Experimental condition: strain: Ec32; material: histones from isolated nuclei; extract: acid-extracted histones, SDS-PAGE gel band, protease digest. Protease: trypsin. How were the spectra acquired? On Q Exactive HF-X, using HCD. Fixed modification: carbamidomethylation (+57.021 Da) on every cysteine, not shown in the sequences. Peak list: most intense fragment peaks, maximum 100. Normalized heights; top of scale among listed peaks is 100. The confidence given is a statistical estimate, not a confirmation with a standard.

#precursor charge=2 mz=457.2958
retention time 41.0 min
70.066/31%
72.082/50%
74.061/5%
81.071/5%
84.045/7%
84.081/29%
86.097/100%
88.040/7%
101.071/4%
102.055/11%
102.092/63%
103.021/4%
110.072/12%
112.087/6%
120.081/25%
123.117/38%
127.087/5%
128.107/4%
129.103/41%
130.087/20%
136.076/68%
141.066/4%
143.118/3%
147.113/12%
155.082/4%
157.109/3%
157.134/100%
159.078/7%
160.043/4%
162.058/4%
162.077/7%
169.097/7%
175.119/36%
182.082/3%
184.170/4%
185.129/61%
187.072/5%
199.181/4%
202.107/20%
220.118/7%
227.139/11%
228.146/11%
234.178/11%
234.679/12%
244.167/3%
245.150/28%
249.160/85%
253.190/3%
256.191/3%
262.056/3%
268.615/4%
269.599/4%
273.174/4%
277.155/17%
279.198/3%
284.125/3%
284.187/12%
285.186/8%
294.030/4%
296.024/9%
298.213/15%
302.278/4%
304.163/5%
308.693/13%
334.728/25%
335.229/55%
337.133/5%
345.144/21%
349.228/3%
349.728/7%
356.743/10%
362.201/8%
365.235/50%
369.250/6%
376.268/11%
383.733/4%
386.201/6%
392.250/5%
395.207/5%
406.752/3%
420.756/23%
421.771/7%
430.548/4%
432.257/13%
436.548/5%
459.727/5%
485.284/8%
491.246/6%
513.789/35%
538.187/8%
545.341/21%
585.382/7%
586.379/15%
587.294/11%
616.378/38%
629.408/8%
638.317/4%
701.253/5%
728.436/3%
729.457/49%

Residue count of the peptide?
The peptide is 8 residues long.

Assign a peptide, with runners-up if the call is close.
AILALKER (confidence 99%)

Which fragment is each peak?
- immonium L/I, 86.097
- a2, 157.134
- b2, 185.129
- y6²⁺, 365.235
- y6, 729.457
- y5, 616.378
- y1, 175.119
- immonium K-NH3, 84.081
- y4, 545.341
- b3, 298.213
- y5²⁺, 308.693
- y3, 432.257
- immonium E, 102.055
- immonium E-H2O, 84.045
- b4, 369.250
- immonium R-NH3, 112.087
- y2, 304.163
- y4²⁺, 273.174
- y1-H2O, 157.109

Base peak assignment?
Peak m/z 86.097 -> immonium L/I: the immonium ion of leucine or isoleucine.